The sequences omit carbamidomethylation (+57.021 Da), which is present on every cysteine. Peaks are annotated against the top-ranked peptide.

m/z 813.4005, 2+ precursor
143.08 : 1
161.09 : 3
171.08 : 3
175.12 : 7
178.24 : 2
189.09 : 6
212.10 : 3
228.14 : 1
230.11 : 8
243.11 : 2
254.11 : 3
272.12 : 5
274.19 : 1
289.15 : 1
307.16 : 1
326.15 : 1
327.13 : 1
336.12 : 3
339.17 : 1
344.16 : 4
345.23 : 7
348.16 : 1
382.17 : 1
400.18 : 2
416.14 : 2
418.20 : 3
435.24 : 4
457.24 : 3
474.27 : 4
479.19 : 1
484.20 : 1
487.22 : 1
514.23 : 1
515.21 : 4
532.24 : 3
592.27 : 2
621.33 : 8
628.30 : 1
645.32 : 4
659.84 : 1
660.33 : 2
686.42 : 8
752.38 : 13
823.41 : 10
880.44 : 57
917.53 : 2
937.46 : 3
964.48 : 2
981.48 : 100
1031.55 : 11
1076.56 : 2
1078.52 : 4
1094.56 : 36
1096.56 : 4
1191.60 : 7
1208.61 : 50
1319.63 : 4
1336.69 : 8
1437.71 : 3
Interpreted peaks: 175.12 is y1, 274.19 is y2, 345.23 is y3, 474.27 is y4, 621.33 is y5, 752.38 is y6, 823.41 is y7, 880.44 is y8, 981.48 is y9, 1094.56 is y10, 1208.61 is y11, 1336.69 is y12, 1437.71 is y13, 189.09 is b2, 418.20 is b4, 532.24 is b5, 645.32 is b6, 457.24 is y4-NH3, 1076.56 is y10-H2O, 1191.60 is y11-NH3, 1319.63 is y12-NH3, 659.84 is y12-H2O++, 660.33 is y12-NH3++, 171.08 is b2-H2O, 272.12 is b3-H2O, 400.18 is b4-H2O, 514.23 is b5-H2O, 515.21 is b5-NH3, 628.30 is b6-NH3, 161.09 is a2, 212.10 is internal TQ-H2O, 228.14 is internal NL, 230.11 is internal TQ, 243.11 is internal QN, 326.15 is internal TQN-H2O, 344.16 is internal TQN, 348.16 is internal FEA
Peptide call: TSTQNLTGAMFEAVR (very strong)
Chemical formula: C68H112N20O24S | Precursor error: -0.9 ppm | Explained intensity: 86% | Bonds covered: 13 of 14 | From protein: Nardilysin-like isoform X1 (LOC113503180, A0A7E5WKF1) | Location: 803-817 | Residues whose order the peaks leave open: T1-S2

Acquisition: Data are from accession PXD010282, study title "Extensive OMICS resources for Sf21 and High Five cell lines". The study covers Spodoptera frugiperda and Trichoplusia ni. The digestion used trypsin. Multiply charged fragments may be listed at their singly charged m/z, since the data were charge-deconvoluted.